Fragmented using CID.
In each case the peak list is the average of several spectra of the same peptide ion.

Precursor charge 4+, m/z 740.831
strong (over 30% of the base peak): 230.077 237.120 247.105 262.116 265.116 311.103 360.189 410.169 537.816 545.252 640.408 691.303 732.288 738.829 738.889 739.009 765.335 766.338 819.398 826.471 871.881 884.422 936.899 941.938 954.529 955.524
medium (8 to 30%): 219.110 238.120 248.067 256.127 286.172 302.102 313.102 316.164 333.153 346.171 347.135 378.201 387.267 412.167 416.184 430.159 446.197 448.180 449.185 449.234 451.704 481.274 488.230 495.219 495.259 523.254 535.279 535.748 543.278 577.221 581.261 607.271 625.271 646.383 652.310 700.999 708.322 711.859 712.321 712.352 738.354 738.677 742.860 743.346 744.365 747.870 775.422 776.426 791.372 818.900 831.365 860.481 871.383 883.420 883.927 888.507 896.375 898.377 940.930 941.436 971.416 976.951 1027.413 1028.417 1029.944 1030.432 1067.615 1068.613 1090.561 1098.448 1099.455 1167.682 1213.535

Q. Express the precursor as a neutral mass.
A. A neutral mass of 2959.295 Da follows from (m/z − 1.00728) × 4.

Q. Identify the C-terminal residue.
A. Lysine, i.e. K.

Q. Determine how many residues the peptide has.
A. Residues: 27.

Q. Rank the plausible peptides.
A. SC[+57.0215]VVDGNVASVMC[+57.0215]SYNQVNGKPTC[+57.0215]ADK
ID confidence: 0.99

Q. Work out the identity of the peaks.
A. 545.252 (y10^2), 691.303 (y6), 738.829 (y13-H2O^2), 247.105 (y4^2), 732.288 (b7), 819.398 (y7), 936.899 (y16^2), 871.881 (y15^2 13C), 248.067 (b2), 831.365 (b8), 1030.432 (y18^2 13C), 347.135 (b3), 871.383 (y15^2), 1029.944 (y18^2), 791.372 (y14^2), 446.197 (b4), 747.870 (y13^2), 971.416 (b10-H2O), 577.221 (y5-NH3), 581.261 (y15^3)

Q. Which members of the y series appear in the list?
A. y4, y6, y7, y10, y13, y14, y15, y16 and y18.

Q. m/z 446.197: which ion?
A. That's b4 at m/z 446.197, in other words the first 4 residues (SCVV), charge 1+.

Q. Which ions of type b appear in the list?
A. b2, b3, b4, b7 and b8.